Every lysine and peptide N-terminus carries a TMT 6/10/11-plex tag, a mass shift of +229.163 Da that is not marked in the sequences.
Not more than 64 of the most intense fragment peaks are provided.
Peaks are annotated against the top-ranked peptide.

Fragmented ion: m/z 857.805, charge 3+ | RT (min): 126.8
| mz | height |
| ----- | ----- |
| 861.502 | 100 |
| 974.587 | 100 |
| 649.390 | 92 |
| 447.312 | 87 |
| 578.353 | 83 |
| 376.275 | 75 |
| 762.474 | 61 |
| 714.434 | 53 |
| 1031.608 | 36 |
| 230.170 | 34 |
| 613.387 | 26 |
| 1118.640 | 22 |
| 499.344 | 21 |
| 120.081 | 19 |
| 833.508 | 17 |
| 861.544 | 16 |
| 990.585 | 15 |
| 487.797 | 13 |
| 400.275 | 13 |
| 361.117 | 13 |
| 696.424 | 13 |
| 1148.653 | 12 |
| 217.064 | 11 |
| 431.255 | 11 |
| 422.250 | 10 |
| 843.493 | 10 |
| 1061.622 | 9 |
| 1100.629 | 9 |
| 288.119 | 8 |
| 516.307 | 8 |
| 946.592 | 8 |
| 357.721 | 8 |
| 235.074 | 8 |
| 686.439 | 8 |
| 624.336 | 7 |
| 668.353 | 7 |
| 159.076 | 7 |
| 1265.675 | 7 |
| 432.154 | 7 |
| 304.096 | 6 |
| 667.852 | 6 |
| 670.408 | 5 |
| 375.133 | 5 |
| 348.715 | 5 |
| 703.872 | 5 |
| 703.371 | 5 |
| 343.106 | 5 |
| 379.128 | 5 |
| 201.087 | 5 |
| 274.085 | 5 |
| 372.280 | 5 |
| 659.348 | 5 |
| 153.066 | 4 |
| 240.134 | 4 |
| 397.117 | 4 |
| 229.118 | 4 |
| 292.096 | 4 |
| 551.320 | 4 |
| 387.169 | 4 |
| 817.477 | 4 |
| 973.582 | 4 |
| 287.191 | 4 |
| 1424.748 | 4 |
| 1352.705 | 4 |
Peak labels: imm(F) (120.081) | int SA (159.076) | int AE (201.087) | int SM[Oxidation]-H2O (217.064) | int EV (229.118) | cleaved tag (230.170) | int SM[Oxidation] (235.074) | int GSM[Oxidation]-H2O (274.085) | b1 (287.191) | int SAE (288.119) | int GSM[Oxidation] (292.096) | a2 (372.280) | y1 (376.275) | int GSM[Oxidation]S (379.128) | b2 (400.275) | y2 (447.312) | b3 (499.344) | y3 (578.353) | b4 (613.387) | y4 (649.390) | a5 (686.439) | b5-H2O (696.424) | b5 (714.434) | y5 (762.474) | a6 (833.508) | b6-H2O (843.493) | b6 (861.502) | y6 (861.544) | a7 (946.592) | b7 (974.587) | y7 (990.585) | b8 (1031.608) | y8 (1061.622) | b9-H2O (1100.629) | b9 (1118.640) | y9 (1148.653) | b10 (1265.675) | b11 (1352.705)
ID: GLVNTFIGSM[Oxidation]SASAEVLAMAK (prob. 0.99)
Monoisotopic mass: 2570.3854 Da | Matched intensity: 86% | Bond coverage: 20 of 20 | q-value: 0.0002

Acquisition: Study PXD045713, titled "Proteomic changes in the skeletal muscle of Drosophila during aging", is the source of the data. The origin of the sample is Drosophila melanogaster. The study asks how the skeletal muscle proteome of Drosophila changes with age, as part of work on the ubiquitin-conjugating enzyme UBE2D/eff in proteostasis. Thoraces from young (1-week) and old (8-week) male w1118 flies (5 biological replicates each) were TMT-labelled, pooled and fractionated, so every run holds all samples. Conditions of this sample: run type: fraction series; strain: w1118; material: thorax (skeletal muscle), male; mixed conditions: age 1 week and 8 weeks; fraction: 12. The peptides result from digestion with trypsin. Peptides were fragmented with HCD and the spectra were recorded on Orbitrap Fusion.